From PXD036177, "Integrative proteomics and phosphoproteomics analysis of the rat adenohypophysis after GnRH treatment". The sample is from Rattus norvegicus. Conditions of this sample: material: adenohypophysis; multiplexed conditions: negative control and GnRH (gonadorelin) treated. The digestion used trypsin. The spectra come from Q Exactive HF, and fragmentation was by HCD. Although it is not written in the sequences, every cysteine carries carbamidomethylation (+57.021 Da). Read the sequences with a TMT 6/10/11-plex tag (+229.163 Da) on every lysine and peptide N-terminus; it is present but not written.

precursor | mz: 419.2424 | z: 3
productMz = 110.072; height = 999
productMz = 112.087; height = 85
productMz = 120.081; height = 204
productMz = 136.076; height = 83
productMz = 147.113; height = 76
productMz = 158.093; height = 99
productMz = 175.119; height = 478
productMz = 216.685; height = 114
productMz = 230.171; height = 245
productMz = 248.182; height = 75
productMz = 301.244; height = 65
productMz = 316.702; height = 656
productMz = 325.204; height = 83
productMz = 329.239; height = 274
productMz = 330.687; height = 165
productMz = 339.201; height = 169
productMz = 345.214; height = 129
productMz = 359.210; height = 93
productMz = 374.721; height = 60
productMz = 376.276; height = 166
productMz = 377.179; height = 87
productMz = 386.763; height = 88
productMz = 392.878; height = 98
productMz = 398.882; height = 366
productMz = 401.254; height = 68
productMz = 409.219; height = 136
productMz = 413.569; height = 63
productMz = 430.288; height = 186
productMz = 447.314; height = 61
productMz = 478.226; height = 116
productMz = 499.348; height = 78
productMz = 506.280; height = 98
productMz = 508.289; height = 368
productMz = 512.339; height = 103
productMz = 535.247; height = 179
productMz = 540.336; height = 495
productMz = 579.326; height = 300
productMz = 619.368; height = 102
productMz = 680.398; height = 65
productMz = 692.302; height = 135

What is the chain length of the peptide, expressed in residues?
The peptide has 9 residues.

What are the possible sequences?
VPNHAVFSR
Confidence: almost certain, 99%

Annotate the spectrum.
ion	m/z
y1	175.119
y3	409.219
y4	508.289
y5	579.326
b1	329.239
b3	540.336
b4^2	339.201
b5^2	374.721
y1-NH3	158.093
b4-NH3^2	330.687
a1	301.244
a3	512.339
parent-NH3^3	413.569
imm(H)	110.072
imm(R-NH3)	112.087
imm(F)	120.081
intact tag	230.171

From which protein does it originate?
Inhibitor of carbonic anhydrase (Inhca, A0ABK0LXQ3), residues 712 to 720; the same sequence is also encoded elsewhere (other genes: 1).

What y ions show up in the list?
y1, y3, y4 and y5.